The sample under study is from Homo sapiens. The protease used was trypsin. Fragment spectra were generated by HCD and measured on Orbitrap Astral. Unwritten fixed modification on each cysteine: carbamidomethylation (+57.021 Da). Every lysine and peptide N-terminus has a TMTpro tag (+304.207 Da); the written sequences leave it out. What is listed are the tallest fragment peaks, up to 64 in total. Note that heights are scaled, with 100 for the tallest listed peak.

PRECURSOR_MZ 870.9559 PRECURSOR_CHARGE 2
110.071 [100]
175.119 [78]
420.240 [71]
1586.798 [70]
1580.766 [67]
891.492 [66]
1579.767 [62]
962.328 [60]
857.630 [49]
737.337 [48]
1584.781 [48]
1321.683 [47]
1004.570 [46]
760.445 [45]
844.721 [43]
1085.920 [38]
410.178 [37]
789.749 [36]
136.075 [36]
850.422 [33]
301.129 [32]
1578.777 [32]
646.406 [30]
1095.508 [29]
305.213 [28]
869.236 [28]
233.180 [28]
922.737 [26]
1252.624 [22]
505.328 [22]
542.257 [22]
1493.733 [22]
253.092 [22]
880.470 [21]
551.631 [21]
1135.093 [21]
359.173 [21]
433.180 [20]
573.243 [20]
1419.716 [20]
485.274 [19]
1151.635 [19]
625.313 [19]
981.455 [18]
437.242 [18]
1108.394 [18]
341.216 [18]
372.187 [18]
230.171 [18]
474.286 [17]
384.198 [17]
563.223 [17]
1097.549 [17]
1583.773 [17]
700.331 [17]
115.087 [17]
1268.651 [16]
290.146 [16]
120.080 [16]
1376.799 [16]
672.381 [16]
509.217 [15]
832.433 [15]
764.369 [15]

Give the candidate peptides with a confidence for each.
DIINMLFYHDR (prob. 99%)

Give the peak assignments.
imm(H) 110.071, imm(F) 120.080, imm(Y) 136.075, y1 175.119, y2 290.146, intact tag 305.213, int(IIN) 341.216, int(INM) 359.173, y3-NH3 410.178, b1 420.240, a2 505.328, int(FYHD) 563.223, y4-NH3 573.243, b3 646.406, y5 737.337, b4 760.445, y6 850.422, b5 891.492, y7 981.455, b6 1004.570, y8 1095.508, b7 1151.635, y10 1321.683